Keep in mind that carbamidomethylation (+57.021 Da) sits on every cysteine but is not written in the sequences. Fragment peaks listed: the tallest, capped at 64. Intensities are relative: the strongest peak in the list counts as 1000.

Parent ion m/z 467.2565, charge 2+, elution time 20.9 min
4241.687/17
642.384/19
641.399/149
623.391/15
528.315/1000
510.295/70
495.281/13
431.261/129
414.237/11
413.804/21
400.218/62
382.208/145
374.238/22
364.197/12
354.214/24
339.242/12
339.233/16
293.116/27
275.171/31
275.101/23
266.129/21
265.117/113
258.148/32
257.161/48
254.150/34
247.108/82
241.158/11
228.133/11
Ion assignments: 275.171 y2, 374.238 y3, 431.261 y4, 528.315 y5, 641.399 y6, 293.116 b2, 257.161 y2-18, 258.148 y2-17, 414.237 y4-17, 275.101 b2-18, 265.117 a2, 228.133 internal VQ, 254.150 internal PGV, 382.208 internal PGVQ
Peptide call: EYIPGVQK
Confidence: 99%
Modifications: none | Elemental formula: C43H68N10O13 | Theoretical neutral mass: 932.4967 Da | Mass error: +1.8 ppm | Cleavages seen: 5 of 7 | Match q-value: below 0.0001 | Protein: Elongation factor G (fusA, Q57CQ5) | Species: Brucella abortus | Residues the ladder does not order: E1-Y2, Q7-K8

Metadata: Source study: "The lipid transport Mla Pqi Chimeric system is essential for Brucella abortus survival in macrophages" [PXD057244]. The sample was obtained from Brucella abortus. Experimental condition: material: cell lysate; extract: Strep-tag affinity pull-down of MpcA (MagStrep XT beads). For digestion, trypsin was used. Spectra were acquired on timsTOF Pro.